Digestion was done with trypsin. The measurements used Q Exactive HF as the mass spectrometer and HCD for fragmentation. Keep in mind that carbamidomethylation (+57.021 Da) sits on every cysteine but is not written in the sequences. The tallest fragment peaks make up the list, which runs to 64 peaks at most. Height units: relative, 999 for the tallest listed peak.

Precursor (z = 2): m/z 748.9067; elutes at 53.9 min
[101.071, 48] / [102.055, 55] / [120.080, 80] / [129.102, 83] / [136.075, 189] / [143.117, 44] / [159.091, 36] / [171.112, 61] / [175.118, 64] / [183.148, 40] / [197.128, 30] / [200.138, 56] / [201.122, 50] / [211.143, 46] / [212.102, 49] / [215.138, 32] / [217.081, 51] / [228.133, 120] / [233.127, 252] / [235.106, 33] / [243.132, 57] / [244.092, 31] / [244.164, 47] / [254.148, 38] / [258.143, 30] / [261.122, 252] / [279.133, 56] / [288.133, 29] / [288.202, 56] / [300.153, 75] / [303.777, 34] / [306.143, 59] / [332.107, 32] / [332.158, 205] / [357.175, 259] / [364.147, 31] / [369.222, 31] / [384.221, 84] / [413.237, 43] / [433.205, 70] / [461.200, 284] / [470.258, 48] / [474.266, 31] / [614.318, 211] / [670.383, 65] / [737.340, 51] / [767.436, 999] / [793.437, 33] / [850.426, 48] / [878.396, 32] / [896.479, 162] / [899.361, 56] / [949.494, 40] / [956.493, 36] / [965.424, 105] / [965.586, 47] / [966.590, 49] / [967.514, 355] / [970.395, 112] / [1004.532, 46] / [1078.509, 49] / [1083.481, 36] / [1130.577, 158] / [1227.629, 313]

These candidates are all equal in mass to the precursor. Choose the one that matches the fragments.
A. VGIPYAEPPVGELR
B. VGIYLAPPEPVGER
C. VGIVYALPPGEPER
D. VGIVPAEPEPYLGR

The answer is VGIPYAEPPVGELR, option A. Matched b and y ions by option: 11 for A, 3 for B, 3 for C and 3 for D.

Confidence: very high
Ion assignments: 175.118 y1; 288.202 y2; 474.266 y4; 670.383 y6; 767.436 y7; 384.221 y7 2+; 896.479 y8; 967.514 y9; 1130.577 y10; 1227.629 y11; 614.318 y11 2+; 129.102 a2; 143.117 GI-CO internal; 171.112 GI internal; 183.148 IP-CO internal; 197.128 PV internal; 211.143 IP internal; 215.138 EL-CO internal; 233.127 PY-CO internal; 235.106 YA internal; 243.132 EL internal; 254.148 PVG internal; 261.122 PY internal; 300.153 GEL internal; 332.158 PYA internal; 364.147 YAE internal; 461.200 PYAE internal; 102.055 imm(E); 136.075 imm(Y)